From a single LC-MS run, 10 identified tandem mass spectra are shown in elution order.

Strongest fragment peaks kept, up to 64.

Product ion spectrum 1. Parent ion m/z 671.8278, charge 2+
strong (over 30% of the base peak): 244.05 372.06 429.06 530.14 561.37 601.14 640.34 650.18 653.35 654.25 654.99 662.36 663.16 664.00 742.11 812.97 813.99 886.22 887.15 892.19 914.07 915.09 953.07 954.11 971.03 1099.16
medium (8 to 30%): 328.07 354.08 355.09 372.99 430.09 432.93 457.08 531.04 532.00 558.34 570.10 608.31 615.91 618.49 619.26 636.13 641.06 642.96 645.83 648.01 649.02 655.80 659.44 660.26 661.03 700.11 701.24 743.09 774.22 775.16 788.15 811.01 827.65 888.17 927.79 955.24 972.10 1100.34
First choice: (ac)-ADVEADVTAGQPK - 0.98
Molecular formula: C56H91N15O23 | Order not shown by the fragments: A1-V3, A5-D6, T8-A9, P12-K13
Peak assignments: 244.05 y2, 372.06 y3, 429.06 y4, 601.14 y6, 700.11 y7, 886.22 y9, 328.07 b3, 457.08 b4, 642.96 b6, 742.11 b7, 914.07 b9, 1099.16 b11, 354.08 y3-H2O, 662.36 parent-H2O++, 430.09 y4 isotope, 743.09 b7 isotope, 915.09 b9 isotope, 1100.34 b11 isotope

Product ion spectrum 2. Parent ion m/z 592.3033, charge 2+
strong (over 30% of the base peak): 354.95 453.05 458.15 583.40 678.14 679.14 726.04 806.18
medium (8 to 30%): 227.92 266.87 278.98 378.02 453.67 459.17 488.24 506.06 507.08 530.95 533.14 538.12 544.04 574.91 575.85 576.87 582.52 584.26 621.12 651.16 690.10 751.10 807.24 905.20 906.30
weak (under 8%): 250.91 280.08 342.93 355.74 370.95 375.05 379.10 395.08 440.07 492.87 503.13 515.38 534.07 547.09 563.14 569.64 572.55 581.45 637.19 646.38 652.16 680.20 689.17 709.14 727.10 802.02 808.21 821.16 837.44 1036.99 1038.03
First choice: YDVQGYPTIK - 0.99
Molecular formula: C55H82N12O17 | Order not shown by the fragments: Y1-D2, P7-K10
Peak assignments: 458.15 y4, 621.12 y5, 678.14 y6, 806.18 y7, 905.20 y8, 453.05 y8++, 278.98 b2, 378.02 b3, 506.06 b4, 563.14 b5, 726.04 b6, 440.07 y4-H2O, 709.14 b6-NH3, 250.91 a2, 583.40 parent-H2O++, 379.10 b3 isotope, 459.17 y4 isotope, 507.08 b4 isotope, 679.14 y6 isotope, 727.10 b6 isotope, 807.24 y7 isotope

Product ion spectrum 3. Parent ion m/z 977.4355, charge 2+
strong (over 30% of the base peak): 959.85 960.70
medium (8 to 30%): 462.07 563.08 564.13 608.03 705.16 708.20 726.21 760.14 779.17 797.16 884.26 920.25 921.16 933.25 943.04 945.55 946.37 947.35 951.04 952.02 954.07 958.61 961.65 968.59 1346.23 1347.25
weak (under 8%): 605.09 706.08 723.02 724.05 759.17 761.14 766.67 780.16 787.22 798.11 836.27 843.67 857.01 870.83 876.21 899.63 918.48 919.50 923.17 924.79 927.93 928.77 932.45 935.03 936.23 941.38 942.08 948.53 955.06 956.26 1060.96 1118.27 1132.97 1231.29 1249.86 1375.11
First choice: VGLGYDHNYVLDC(cam)GDEK - 0.90
Molecular formula: C84H124N22O30S | Order not shown by the fragments: L3-V10, L11-K17
Peak assignments: 836.27 y7, 899.63 y15++, 927.93 y16++, 705.16 y6-H2O, 918.48 y8-NH3, 968.59 parent-H2O++, 706.08 y6-H2O isotope

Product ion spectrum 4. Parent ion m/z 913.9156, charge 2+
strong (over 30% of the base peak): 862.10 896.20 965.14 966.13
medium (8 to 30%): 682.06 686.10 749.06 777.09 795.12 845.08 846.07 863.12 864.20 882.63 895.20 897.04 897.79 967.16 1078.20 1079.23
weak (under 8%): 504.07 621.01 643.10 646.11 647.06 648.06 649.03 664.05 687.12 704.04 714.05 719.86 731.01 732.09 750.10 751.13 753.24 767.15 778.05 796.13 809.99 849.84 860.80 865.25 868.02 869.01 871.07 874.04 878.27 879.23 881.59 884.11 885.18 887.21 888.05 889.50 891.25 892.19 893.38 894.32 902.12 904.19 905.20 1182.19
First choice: VNEDYQIPSGDDYGVR - 0.90
Molecular formula: C78H115N21O30 | Order not shown by the fragments: V1-Y5, P8-R16
Peak assignments: 965.14 y9, 1078.20 y10, 621.01 b5, 749.06 b6, 862.10 b7, 731.01 b6-H2O, 732.09 b6-NH3, 845.08 b7-NH3, 863.12 b7 isotope, 966.13 y9 isotope, 1079.23 y10 isotope

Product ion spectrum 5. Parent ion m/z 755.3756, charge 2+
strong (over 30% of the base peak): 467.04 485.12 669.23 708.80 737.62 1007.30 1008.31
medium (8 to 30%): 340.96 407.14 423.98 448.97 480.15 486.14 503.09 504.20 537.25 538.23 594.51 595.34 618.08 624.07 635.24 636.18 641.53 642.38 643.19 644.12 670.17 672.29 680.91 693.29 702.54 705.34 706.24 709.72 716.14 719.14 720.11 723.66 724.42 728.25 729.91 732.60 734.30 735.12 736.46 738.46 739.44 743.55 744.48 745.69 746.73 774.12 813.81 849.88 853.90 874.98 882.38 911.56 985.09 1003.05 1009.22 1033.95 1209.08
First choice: TAESSDNAVDLFIK - 0.90
Molecular formula: C65H104N16O25 | Order not shown by the fragments: T1-A2, E3-N7, D10-L11, F12-K14
Peak assignments: 407.14 y3, 635.24 y5, 734.30 y6, 669.23 y12++, 705.34 b7

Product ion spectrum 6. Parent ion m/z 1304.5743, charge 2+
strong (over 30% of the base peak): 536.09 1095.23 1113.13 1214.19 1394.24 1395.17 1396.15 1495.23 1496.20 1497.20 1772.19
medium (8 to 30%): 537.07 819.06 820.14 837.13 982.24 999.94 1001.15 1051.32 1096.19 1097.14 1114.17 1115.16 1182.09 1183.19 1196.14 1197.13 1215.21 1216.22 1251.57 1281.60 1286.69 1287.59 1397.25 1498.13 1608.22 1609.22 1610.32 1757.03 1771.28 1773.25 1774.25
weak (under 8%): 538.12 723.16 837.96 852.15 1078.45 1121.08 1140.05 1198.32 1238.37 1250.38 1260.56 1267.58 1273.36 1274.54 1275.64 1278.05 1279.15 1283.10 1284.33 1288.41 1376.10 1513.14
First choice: DYIDSGSVYITPDSGGEC(cam)GVPYEK - 0.90
Molecular formula: C113H166N26O43S | Order not shown by the fragments: D1-D4, S5-V8, P12-D13, G15-E17, C18-V20, P21-K24
Peak assignments: 536.09 y4, 852.15 y7, 1095.23 y10, 1182.09 y11, 1394.24 y13, 1495.23 y14, 1608.22 y15, 1051.32 y20++, 837.13 b8, 999.94 b9, 1113.13 b10, 1214.19 b11, 1279.15 y12-H2O, 1376.10 y13-H2O, 819.06 b8-H2O, 982.24 b9-H2O, 1196.14 b11-H2O, 537.07 y4 isotope, 820.14 b8-H2O isotope, 837.96 b8 isotope, 1096.19 y10 isotope, 1114.17 b10 isotope, 1215.21 b11 isotope, 1395.17 y13 isotope, 1496.20 y14 isotope

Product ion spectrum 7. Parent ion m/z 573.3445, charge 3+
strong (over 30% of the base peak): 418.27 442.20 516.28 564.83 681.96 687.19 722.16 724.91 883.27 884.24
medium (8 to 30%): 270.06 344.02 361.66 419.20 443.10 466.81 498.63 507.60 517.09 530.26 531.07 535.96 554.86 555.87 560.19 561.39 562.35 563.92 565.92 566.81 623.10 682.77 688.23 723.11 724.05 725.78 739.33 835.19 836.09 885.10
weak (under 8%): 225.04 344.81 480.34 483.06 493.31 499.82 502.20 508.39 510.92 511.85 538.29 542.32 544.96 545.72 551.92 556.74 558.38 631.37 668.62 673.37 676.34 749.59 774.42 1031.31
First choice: VAVPAGQVLPVPSGVSLK - 0.90
Molecular formula: C79H136N20O22 | Order not shown by the fragments: V1-A2, A5-Q7, S13-K18
Peak assignments: 687.19 y7, 344.02 y7++, 883.27 y9, 442.20 y9++, 498.63 y10++, 676.34 y14++, 724.91 y15++, 774.42 y16++, 270.06 b3, 623.10 b7, 722.16 b8, 361.66 b8++, 835.19 b9, 418.27 b9++, 466.81 b10++, 1031.31 b11, 516.28 b11++, 564.83 b12++, 555.87 b12-H2O++, 688.23 y7 isotope, 723.11 b8 isotope, 836.09 b9 isotope, 884.24 y9 isotope

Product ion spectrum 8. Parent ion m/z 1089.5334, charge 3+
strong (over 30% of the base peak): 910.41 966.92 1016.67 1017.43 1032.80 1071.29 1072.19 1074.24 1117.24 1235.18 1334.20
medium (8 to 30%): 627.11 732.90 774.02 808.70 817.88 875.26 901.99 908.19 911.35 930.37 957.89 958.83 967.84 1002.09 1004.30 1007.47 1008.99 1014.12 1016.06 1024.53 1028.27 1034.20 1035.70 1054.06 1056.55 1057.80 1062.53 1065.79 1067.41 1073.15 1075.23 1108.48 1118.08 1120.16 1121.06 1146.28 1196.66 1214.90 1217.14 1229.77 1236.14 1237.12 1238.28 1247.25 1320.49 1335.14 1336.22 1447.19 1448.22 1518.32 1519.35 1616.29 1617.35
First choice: IPHPYLSPPDPVTGYGGAIVDSGTTFTYMGR - 0.90
Molecular formula: C149H220N36O45S | Order not shown by the fragments: I1-S7, D10-Y15, G16-A18, S22-G23, T27-R31
Peak assignments: 627.11 y5, 774.02 y6, 1120.16 y10, 1235.18 y11, 1334.20 y12, 1229.77 y24++, 1002.09 b9, 817.88 b15++, 910.41 b18++, 966.92 b19++, 1016.67 b20++, 1074.24 b21++, 1146.28 b23++, 1196.66 b24++, 1247.25 b25++, 1320.49 b26++, 1217.14 y11-H2O, 1007.47 b20-H2O++, 1108.48 b22-H2O++, 875.26 y7 or b17++, 1117.24 b10 or b22++, 1518.32 y14 or b29++, 1236.14 y11 isotope, 1335.14 y12 isotope

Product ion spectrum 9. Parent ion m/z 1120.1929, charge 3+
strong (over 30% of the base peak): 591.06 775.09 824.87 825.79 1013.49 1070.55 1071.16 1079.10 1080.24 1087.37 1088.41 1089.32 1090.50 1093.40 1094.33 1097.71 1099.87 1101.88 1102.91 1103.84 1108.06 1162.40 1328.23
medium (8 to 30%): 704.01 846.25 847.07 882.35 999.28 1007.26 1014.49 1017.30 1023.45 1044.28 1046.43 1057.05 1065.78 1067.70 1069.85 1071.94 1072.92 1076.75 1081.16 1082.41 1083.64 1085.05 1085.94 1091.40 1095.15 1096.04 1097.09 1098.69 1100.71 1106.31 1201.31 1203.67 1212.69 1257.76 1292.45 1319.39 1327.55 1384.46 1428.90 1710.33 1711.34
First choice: TTPAGEYLTSALNEFDPDQFDSLAAISDGANK - 0.90
Molecular formula: C146H220N36O55 | Order not shown by the fragments: T1-F15, P17-F20, S22-L23, S27-K32
Peak assignments: 591.06 y6, 846.25 y9, 1046.43 y11, 824.87 y16++, 882.35 y17++, 1099.87 b20++, 1292.45 b24++, 1328.23 b25++

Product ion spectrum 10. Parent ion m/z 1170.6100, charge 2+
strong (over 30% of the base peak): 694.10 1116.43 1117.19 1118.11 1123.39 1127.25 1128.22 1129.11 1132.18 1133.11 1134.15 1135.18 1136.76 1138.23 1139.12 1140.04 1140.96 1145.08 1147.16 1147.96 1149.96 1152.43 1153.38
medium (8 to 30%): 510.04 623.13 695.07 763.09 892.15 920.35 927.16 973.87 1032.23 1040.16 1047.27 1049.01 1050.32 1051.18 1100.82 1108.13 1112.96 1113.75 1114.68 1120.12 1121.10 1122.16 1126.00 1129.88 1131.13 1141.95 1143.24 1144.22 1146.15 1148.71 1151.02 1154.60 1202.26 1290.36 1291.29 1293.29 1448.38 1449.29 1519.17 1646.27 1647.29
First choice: FVFLGAGEAGTGIAELIALEM(ox)SK - 0.90
Molecular formula: C106H170N24O33S | Order not shown by the fragments: F1-E15, E20-K23
Peak assignments: 510.04 y4, 623.13 y5, 694.10 y6, 920.35 y8, 695.07 y6 isotope

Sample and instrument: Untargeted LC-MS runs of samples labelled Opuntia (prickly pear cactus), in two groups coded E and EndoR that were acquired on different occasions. For digestion, trypsin was used. Fragmentation | CID. Fragment m/z values are accurate only to about 0.5.